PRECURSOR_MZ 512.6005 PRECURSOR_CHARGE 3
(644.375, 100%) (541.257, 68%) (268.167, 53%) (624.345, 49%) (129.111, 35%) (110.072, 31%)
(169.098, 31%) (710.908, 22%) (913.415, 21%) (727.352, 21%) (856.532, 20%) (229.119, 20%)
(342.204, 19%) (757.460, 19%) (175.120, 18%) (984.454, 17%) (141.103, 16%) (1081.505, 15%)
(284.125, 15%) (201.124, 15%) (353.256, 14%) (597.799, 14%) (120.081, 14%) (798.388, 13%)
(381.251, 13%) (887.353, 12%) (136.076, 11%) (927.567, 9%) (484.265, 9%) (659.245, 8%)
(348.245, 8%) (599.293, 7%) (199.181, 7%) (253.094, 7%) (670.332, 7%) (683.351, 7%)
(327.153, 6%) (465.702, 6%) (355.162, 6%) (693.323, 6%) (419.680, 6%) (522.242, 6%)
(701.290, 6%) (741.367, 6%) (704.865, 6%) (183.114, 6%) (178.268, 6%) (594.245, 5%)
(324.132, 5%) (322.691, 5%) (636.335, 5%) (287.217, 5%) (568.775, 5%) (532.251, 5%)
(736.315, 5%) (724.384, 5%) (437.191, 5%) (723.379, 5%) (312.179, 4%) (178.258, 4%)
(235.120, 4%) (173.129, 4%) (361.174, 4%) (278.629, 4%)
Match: LDILPADAGADATHR (99%)
PTMs: none
Monoisotopic mass: 1534.7740 Da
Mass error: +3.7 ppm
Bonds covered: 12 of 14
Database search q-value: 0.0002
Stretches of unproven order: L1-D2, A12-T13
Ion assignments: 110.07 (Imm-H); 175.12 (y1); 201.12 (a2); 229.12 (b2); 284.13 (PAD internal); 312.18 (y2); 327.15 (y6-NH3^2); 342.20 (b3); 355.16 (PADA internal); 484.27 (y4); 532.25 (y11-H2O^2); 541.26 (y11^2); 597.80 (y12^2); 599.29 (y5); 670.33 (y6); 727.35 (y7); 798.39 (y8); 913.42 (y9); 984.45 (y10); 1081.51 (y11)

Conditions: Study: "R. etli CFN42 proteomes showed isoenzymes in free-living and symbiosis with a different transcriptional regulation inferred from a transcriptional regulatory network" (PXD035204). The sample comes from Rhizobium etli CFN 42. Sample details: strain: CFN42; material: bacteroids from root nodules; setting: symbiosis with Phaseolus vulgaris; time: 18 days post-inoculation. The proteins had been digested by trypsin. For these measurements the instrument was LTQ and fragmentation was done by HCD.